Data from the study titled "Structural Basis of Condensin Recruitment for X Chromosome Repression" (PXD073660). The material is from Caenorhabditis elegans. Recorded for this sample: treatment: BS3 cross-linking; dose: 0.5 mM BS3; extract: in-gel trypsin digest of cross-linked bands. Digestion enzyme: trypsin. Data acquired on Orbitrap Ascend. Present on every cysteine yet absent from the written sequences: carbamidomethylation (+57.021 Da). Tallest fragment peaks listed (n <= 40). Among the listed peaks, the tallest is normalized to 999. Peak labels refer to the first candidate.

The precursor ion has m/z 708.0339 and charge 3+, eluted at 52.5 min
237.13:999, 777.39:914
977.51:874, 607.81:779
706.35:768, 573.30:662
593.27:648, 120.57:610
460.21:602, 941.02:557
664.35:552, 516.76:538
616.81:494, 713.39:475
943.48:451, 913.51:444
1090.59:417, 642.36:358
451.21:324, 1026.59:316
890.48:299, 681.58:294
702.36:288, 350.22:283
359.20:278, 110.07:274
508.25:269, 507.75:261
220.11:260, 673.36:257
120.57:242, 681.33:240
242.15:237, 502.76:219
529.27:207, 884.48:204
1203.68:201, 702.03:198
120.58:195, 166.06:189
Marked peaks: 110.07 imm H, 237.13 b2, 350.22 b3, 359.20 y3, 451.21 b8-H2O++, 460.21 b8++, 507.75 b9-H2O++, 508.25 b9-H2O++ iso1, 516.76 b9++, 529.27 y5-CH4SO, 573.30 b10++, 593.27 y5, 607.81 b11-H2O++, 616.81 b11++, 642.36 y6-CH4SO, 664.35 b12-H2O++, 673.36 b12++, 702.03 prec-H2O+++, 702.36 prec-NH3+++, 706.35 y6, 713.39 y7-CH4SO, 777.39 y7, 890.48 y8, 913.51 y9-CH4SO, 943.48 y17++, 977.51 y9, 1026.59 y10-CH4SO, 1090.59 y10, 1203.68 y11
Likeliest peptide: VHINGCHTLLSLALSM[Oxidation]PSR
Reliability: near certain
Modified residues: oxidation on M16
Formula: C90H152N28O27S2
Monoisotopic mass: 2121.0823 Da
Precursor error: -1.2 ppm
Share of listed intensity explained: 81%
Bonds covered: 10 of 18
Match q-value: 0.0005
Taxon: Caenorhabditis elegans
Residues the ladder does not order: V1-H2, N4-T8, S15-M16, P17-R19